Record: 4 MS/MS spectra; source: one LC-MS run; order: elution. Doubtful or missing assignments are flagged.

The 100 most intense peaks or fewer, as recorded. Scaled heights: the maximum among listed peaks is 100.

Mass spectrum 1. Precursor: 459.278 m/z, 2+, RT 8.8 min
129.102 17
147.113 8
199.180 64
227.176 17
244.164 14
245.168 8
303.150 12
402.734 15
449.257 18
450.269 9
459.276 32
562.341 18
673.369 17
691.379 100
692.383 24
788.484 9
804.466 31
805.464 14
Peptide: IIEIC(pam)KK
Chance of being right: 35%
Alternatives: ILEIC(pam)KK (35%)
Leucine and isoleucine cannot be told apart here.
Assignments (top candidate):
- 129.102: y1-H2O
- 147.113: y1
- 199.180: a2
- 227.176: b2
- 303.150: int C(pam)K
- 402.734: y6++
- 449.257: y3
- 450.269: precursor-H2O++
- 459.276: precursor++
- 562.341: y4
- 673.369: y5-H2O
- 691.379: y5
- 692.383: y5 isotope
- 804.466: y6
- 805.464: y6 isotope

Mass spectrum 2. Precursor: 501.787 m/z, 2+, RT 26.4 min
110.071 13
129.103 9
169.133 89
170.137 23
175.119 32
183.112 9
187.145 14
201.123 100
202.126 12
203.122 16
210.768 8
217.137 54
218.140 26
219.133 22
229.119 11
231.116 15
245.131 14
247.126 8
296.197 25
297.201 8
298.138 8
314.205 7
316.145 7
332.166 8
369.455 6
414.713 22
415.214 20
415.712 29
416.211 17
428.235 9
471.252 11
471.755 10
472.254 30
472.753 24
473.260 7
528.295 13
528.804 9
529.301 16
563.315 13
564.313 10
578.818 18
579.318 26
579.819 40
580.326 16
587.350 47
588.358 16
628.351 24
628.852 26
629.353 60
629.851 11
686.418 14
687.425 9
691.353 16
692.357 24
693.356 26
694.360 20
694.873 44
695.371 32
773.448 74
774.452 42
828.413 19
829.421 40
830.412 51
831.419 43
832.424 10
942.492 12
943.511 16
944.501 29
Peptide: DISVGEIIR via the M+1 peak
Chance of being right: 98%
Calculated mass: 1000.5553 Da
Assignments:
- 175.119: y1
- 201.123: a2
- 202.126: a2 isotope
- 229.119: b2
- 298.138: b3-H2O
- 316.145: b3
- 587.350: y5
- 588.358: y5 isotope
- 686.418: y6
- 687.425: y6 isotope
- 773.448: y7
- 774.452: y7 isotope

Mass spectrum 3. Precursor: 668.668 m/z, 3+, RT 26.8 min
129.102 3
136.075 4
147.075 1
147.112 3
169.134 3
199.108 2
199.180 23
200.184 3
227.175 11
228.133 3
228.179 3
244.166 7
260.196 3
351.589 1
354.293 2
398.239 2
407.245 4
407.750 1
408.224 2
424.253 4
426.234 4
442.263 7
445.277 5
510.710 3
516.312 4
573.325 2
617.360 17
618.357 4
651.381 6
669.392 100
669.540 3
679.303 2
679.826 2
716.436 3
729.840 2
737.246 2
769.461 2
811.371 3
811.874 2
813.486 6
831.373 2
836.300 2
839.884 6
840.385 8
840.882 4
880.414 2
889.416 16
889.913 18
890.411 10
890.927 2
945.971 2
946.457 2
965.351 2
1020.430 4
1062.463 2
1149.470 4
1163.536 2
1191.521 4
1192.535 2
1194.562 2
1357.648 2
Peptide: IIVGYTYDDEPVTAGQLK with a sodium ion in place of a proton (+21.982 Da); the site is not settled
Chance of being right: 90%
Assignments:
- 129.102: y1-H2O
- 136.075: immonium Y
- 147.112: y1
- 199.180: a2
- 200.184: a2 isotope
- 227.175: b2
- 228.179: b2 isotope
- 260.196: y2
- 398.239: y8-H2O++
- 407.245: y8++
- 407.750: y8++ isotope
- 426.234: int PVTAG
- 445.277: y4
- 516.312: y5
- 617.360: y6
- 618.357: y6 isotope
- 679.303: y12++
- 716.436: y7
- 729.840: y13++
- 811.371: y14++
- 811.874: y14++ isotope
- 813.486: y8
- 831.373: y15-NH3++
- 839.884: y15++
- 840.385: y15++ isotope
- 840.882: y15++ 2nd isotope
- 880.414: y16-H2O++
- 889.416: y16++
- 889.913: y16++ isotope
- 890.411: y16++ 2nd isotope
- 945.971: y17++
- 1062.463: b9
- 1191.521: b10
- 1194.562: y11
- 1357.648: y12

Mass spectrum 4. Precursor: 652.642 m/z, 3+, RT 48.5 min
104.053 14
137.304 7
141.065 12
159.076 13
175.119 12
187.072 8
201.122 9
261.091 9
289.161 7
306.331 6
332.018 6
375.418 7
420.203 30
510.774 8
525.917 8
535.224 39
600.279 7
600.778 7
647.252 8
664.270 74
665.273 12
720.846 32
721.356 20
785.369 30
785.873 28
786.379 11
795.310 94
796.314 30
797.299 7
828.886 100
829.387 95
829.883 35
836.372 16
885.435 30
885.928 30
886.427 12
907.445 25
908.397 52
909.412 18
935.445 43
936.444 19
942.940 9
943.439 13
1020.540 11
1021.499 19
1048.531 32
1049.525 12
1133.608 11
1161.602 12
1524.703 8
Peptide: not identified

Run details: Species: Eubacterium maltosivorans. Cell pellets were sonicated, reduced (DTT), denatured (urea), alkylated (acrylamide), cleaned up by PAC on speedbeads, trypsin-digested overnight; peptides analysed by nanoLC-MS/MS on an Orbitrap Exploris 480. Sample conditions: material: cells; medium: basal medium with 2.5 g/L peptone and 2.5 g/L yeast extract; treatment: carnitine; dose: 20 mM; time: late exponential phase. Proteins were cut into peptides with trypsin. Fragmentation was carried out by HCD, with Orbitrap Exploris 480 as the instrument.